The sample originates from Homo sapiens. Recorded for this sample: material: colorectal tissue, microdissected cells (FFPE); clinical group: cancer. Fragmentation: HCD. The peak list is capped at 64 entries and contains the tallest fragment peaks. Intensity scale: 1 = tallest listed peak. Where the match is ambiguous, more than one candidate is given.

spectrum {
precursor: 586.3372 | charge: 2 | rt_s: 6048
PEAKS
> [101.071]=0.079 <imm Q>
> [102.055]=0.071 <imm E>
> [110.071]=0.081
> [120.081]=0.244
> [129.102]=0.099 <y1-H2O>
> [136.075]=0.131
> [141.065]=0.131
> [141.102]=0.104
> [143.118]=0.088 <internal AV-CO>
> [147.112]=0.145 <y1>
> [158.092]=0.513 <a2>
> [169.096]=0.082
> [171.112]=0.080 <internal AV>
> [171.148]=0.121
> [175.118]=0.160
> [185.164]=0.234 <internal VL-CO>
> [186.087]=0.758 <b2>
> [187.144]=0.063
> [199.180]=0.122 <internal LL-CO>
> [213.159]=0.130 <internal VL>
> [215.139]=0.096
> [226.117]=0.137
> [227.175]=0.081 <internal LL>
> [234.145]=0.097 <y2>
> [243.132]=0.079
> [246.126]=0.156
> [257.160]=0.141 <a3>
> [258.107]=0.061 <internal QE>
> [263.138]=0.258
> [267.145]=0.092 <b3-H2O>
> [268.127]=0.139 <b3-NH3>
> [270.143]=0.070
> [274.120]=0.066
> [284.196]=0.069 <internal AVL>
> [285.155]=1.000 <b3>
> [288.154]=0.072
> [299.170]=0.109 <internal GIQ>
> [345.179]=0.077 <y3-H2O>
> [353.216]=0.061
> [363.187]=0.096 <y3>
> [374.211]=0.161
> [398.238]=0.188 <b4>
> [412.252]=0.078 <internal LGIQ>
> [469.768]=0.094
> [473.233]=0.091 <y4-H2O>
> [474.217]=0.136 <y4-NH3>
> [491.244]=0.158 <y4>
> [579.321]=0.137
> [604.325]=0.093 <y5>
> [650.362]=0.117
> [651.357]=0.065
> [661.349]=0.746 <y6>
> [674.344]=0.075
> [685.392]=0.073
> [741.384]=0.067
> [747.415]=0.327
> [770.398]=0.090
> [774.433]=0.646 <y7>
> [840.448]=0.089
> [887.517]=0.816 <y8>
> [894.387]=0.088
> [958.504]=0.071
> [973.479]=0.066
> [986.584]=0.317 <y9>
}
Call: NAVLLGIQESK
Probability correct: 0.99
Alternative assignments: nothing close
Matched intensity: 68%; Bond coverage: 9 of 10; Protein: Small ribosomal subunit protein bS1m (MRPS28, Q9Y2Q9); Protein positions: 166-176; Precursor neutral mass: 1170.660 Da; Stretches of unproven order: N1-A2